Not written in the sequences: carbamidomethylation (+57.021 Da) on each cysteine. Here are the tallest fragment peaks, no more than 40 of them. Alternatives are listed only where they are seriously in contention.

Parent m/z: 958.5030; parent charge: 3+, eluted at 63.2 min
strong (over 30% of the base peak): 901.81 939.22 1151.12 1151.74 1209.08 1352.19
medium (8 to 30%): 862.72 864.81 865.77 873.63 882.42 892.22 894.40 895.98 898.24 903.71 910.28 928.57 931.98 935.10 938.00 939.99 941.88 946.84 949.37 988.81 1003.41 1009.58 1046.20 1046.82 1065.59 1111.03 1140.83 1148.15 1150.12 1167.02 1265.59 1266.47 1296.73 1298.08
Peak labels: 939.22 [y17^2], 988.81 [y18^2 +V], 1046.20 [y19^2 +D], 1151.12 [y21^2 +PI], 1209.08 [y22^2 +D], 1265.59 [y23^2 +N], 1352.19 [y25^2 +GD], 901.81 [y25^3], 882.42 [y16^2 or y24^3]
ID: AVGDNDPIDVLEIGETIAYTGQVKQVK at M+1 (confidence 30%); or AVGDN[Deamidated]DPIDVLEIGETIAYTGQVKQVK (confidence 25%); or AVGDNDPIDVLEIGETIAYTGQVKQ[Deamidated]VK (confidence 10%); or AVGDNDPIDVLEIGETIAYTGQ[Deamidated]VKQVK (confidence 10%)

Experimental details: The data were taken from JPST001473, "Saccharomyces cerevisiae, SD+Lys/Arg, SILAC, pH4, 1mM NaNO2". The sample originates from Saccharomyces cerevisiae. Sample conditions: material: whole cells; medium: SD medium pH 4.0 with arginine and lysine; time: 1 h; extract: SDS-PAGE gel slice, trypsin digest; silac mix: light untreated control and heavy 1 mM NaNO2. The protein sample was treated with trypsin for digestion. Run on LTQ Orbitrap, fragmented with CID. Fragment tolerance: 0.5 m/z.